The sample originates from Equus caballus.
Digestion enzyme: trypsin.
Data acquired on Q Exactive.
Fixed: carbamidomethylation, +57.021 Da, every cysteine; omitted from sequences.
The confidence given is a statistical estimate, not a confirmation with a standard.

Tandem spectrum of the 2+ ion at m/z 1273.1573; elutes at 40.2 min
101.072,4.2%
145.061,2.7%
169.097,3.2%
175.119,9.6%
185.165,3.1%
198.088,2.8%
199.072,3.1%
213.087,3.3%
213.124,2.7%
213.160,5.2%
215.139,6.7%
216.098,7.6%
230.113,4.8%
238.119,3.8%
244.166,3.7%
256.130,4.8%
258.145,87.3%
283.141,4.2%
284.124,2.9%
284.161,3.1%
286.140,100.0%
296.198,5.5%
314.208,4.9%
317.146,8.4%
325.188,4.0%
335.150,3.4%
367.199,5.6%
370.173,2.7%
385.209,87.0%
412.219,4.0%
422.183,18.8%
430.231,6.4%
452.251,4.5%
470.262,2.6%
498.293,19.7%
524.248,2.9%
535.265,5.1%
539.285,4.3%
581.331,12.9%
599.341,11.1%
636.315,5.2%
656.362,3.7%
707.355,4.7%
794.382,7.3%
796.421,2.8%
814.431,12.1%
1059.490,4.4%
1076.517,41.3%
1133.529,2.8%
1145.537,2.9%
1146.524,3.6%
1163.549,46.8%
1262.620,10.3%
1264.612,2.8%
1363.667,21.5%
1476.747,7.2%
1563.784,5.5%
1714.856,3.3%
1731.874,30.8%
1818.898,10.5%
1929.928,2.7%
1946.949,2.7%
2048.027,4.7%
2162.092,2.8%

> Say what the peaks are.
  175.119 y1 +R
  335.150 y2 +C
  422.183 y3 +S
  535.265 y4 +I
  636.315 y5 +T
  707.355 y6 +A
  794.382 y7 +S
  1076.517 y10 +PGQ
  1163.549 y11 +S
  1262.620 y12 +V
  1363.667 y13 +T
  1476.747 y14 +L
  1563.784 y15 +S
  1731.874 y17 +PA
  1818.898 y18 +S
  1946.949 y19 +Q
  2048.027 y20 +T
  286.140 b3 +GDI
  385.209 b4 +V
  498.293 b5 +L
  599.341 b6 +T
  814.431 b8 +QS
  1059.490 y10-NH3
  1145.537 y11-H2O
  1146.524 y11-NH3
  1714.856 y17-NH3
  1929.928 y19-NH3
  367.199 b4-H2O
  581.331 b6-H2O
  796.421 b8-H2O
  145.061 a2
  258.145 a3
  169.097 internal PA
  185.165 internal IV-CO
  198.088 internal QS-H2O
  213.160 internal IV
  215.139 internal LT
  216.098 internal QS
  230.113 internal TQ
  238.119 internal SPA-H2O
  256.130 internal SPA
  283.141 internal PGQ
  284.161 internal VSP
  296.198 internal VLT-H2O
  314.208 internal VLT
  317.146 internal TQS
  370.173 internal SPGQ
  430.231 internal LTQS
  470.262 internal PASLT
  101.072 imm. Q

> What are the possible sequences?
1) GDIVLTQSPASLTVSPGQSATISCR [99%]

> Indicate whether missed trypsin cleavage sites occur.
No missed cleavages.

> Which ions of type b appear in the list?
b3, b4, b5, b6 and b8.

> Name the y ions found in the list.
y1, y2, y3, y4, y5, y6, y7, y10, y11, y12, y13, y14, y15, y17, y18, y19 and y20.